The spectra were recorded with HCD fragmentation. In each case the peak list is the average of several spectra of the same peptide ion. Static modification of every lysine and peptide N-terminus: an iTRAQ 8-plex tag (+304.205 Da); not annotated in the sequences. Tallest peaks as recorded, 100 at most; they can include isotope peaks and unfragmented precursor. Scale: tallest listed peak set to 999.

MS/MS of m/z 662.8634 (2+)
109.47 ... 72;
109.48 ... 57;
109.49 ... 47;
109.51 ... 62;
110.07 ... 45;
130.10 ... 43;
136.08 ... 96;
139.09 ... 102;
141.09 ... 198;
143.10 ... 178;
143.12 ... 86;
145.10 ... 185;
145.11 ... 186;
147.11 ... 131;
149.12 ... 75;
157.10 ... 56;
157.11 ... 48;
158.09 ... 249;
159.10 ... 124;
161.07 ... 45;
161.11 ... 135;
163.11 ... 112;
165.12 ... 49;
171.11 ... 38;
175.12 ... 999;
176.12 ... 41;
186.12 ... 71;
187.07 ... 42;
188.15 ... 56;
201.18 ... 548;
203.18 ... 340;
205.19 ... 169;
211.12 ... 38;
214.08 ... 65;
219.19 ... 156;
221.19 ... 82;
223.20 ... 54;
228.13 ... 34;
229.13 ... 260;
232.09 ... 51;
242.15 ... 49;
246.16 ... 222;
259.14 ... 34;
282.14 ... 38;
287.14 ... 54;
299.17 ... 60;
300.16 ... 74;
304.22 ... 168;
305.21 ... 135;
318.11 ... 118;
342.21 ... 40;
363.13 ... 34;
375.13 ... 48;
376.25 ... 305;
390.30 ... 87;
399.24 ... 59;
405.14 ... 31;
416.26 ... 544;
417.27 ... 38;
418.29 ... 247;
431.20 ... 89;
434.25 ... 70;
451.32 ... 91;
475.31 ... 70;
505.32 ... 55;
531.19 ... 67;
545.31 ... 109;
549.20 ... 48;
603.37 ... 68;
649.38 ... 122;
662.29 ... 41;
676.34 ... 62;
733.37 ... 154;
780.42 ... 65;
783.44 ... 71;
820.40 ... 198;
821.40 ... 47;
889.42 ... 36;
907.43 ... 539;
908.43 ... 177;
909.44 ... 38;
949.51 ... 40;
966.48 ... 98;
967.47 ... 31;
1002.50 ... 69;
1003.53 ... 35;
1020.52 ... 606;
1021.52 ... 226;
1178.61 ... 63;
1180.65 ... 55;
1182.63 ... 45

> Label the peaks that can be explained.
175.12 -> y1 | 246.16 -> y2 | 416.26 -> y4 | 545.31 -> y5 | 676.34 -> y6 | 733.37 -> y7 | 820.40 -> y8 | 907.43 -> y9 | 418.29 -> b1 | 505.32 -> b2 | 649.38 -> b4 | 780.42 -> b5 | 966.48 -> b7 | 157.11 -> y1-H2O | 158.09 -> y1-NH3 | 229.13 -> y2-NH3 | 342.21 -> y3-NH3 | 399.24 -> y4-NH3 | 889.42 -> y9-H2O | 390.30 -> a1 | 214.08 -> internal-SSG-H2O | 232.09 -> internal-SSG | 242.15 -> internal-GIA | 282.14 -> internal-EGI-H2O | 300.16 -> internal-EGI | 318.11 -> internal-GME | 363.13 -> internal-SSGM | 375.13 -> internal-GMEG | 405.14 -> internal-SGME | 431.20 -> internal-MEGI | 305.21 -> whole tag | 176.12 -> y1 13C | 821.40 -> y8 13C | 908.43 -> y9 13C | 909.44 -> y9 13C2

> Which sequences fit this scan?
ISSGMEGIAR (0.99)

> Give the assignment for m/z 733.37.
At m/z 733.37: y7, corresponding to the last 7 residues (GMEGIAR), charge 1+.

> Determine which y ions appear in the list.
y1, y2, y4, y5, y6, y7, y8 and y9.

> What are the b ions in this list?
b1, b2, b4, b5 and b7.